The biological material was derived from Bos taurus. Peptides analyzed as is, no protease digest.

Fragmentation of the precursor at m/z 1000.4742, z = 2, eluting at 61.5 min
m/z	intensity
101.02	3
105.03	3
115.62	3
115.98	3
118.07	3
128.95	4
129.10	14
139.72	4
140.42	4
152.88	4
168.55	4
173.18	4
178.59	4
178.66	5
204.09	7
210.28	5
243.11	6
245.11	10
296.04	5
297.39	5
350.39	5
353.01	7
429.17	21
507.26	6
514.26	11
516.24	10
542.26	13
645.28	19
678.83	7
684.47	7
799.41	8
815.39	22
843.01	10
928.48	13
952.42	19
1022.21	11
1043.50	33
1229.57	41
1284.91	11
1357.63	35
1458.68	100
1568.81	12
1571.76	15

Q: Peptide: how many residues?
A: It contains 17 residues.

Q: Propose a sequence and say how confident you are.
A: ADNQITQWDLAVERDPE
Probability: 99%
Close rivals: n/a

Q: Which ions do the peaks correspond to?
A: {"internal NQ": 243.11, "y2": 245.11, "b4": 429.17, "a5": 514.26, "y4": 516.24, "b5": 542.26, "y5": 645.28, "y7": 815.39, "y8": 928.48, "y9": 1043.50, "y10": 1229.57, "y11": 1357.63, "y12": 1458.68, "y13": 1571.76}

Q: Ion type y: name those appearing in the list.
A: y2, y4, y5, y7, y8, y9, y10, y11, y12 and y13.

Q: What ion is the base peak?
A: Peak at m/z 1458.68, assigned y12: the last 12 residues (TQWDLAVERDPE), charge 1+.

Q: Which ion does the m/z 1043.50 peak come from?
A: m/z 1043.50 corresponds to y9, i.e. the last 9 residues (DLAVERDPE), charge 1+.

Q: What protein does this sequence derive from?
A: Glutamate-rich WD repeat-containing protein 1 (GRWD1, Q1JQD2), residues 374 to 390.